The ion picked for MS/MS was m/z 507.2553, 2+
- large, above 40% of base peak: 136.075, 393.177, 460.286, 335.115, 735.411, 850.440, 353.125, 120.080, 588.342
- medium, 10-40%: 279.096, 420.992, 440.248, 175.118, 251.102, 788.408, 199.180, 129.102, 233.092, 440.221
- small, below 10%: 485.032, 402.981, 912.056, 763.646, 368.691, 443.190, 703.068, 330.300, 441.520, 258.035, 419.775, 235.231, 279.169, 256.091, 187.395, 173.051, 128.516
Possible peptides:
1. YDFQTAIR (confidence 0.99)
PTMs: none | Cleavages seen: 5 of 7 | Taxon: Arabidopsis thaliana | Observed mass: 1012.496 Da | Order not shown by the fragments: T5-I7
Peaks accounted for: 120.080 is imm. F; 136.075 is imm. Y; 175.118 is y1; 251.102 is a2; 279.096 is b2; 460.286 is y4; 588.342 is y5; 735.411 is y6; 850.440 is y7

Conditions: Sample organism: Arabidopsis thaliana. Experimental condition: strain: Col-0; extract: anti-YFP co-immunoprecipitate. Digested with trypsin. Data were collected on Q Exactive. Fragments with a clear isotope pattern were recalculated as singly charged ions.